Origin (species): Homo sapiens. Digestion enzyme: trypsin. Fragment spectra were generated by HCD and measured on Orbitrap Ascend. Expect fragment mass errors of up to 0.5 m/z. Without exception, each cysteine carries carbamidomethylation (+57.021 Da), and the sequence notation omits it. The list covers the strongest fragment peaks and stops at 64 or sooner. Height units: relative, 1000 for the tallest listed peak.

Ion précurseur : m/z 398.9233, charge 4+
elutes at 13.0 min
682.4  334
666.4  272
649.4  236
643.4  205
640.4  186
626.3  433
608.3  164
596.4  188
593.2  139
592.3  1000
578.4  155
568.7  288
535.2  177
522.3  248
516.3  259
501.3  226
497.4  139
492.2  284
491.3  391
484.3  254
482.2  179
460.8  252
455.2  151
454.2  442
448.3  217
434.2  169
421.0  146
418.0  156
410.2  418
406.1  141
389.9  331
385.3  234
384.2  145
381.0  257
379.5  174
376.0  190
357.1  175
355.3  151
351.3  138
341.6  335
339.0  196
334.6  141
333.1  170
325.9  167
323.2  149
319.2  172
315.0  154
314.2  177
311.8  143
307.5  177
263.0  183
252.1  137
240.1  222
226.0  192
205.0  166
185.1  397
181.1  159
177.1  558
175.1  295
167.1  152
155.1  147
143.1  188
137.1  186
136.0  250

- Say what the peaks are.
  y(1)+ 185.1
y(3)+ 385.3
y(4)+ 522.3
y(5)+ 682.4
y(5)++ 341.6
y(6)++ 410.2
y(7)++ 460.8
y(10)++ 626.3
b(11)++ 640.4
y(2)+ or a(3)+ 314.2

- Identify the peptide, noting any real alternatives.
  1. NQVDSETHCHAER[Label:13C(6)15N(4)], secure, 99%

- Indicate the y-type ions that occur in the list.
  y1, y3, y4, y5, y6, y7 and y10.

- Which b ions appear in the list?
  b11.